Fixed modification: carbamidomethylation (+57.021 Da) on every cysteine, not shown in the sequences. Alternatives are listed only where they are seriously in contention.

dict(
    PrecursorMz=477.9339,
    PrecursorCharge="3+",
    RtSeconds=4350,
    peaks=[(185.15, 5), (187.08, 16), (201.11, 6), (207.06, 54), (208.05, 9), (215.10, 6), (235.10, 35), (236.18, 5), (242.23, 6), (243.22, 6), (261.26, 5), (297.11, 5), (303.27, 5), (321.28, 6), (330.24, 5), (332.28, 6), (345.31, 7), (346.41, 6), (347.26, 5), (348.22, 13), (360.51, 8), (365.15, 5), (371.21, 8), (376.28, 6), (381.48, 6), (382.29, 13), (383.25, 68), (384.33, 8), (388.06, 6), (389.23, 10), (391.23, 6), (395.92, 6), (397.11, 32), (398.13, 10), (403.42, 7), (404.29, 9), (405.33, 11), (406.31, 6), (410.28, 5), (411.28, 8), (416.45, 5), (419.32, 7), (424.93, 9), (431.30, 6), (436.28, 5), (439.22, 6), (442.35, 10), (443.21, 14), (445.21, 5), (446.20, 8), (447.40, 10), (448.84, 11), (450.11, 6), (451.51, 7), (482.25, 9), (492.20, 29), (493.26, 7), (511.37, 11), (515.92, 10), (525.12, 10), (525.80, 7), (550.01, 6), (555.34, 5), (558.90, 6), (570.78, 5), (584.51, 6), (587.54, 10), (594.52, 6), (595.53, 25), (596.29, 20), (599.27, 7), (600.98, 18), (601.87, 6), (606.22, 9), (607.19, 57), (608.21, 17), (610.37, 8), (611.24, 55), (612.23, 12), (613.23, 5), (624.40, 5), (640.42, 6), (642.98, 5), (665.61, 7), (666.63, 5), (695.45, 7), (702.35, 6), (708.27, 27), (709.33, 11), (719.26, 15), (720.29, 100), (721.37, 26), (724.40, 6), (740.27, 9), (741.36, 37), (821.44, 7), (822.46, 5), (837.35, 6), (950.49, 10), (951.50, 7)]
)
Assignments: y1 +R[+10.0083] (185.15), y3 +PT (383.25), y4 +V (482.25), y5 +E (611.24), y6 +I (724.40), b6 (708.27), b7 +I (821.44), b8 +E (950.49), b9 2+ +V (525.12), y3 isotope (384.33), y5 isotope (612.23), b6 isotope (709.33), b7 isotope (822.46), b8 isotope (951.50)
Best match: LQTHDIIEVPTR[+10.0083]
Assignment confidence: secure
Mods: a heavy SILAC label on R12
Precursor error: +2.9 ppm
Bonds covered: 5 of 11
Observed mass: 1430.780 Da

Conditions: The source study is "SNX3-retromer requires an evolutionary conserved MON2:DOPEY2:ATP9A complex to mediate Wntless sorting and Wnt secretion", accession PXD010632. The sample material stems from Homo sapiens. The sample: strain: RPE-1; material: cell lysate; extract: GFP nanotrap immunoprecipitation; silac channels: GFP (light), GFP-SNX3 (medium), GFP-SNX12 (heavy). The proteins underwent trypsin digestion. Data were collected with CID fragmentation on LTQ Orbitrap Velos. Fragment tolerance: 0.5 m/z.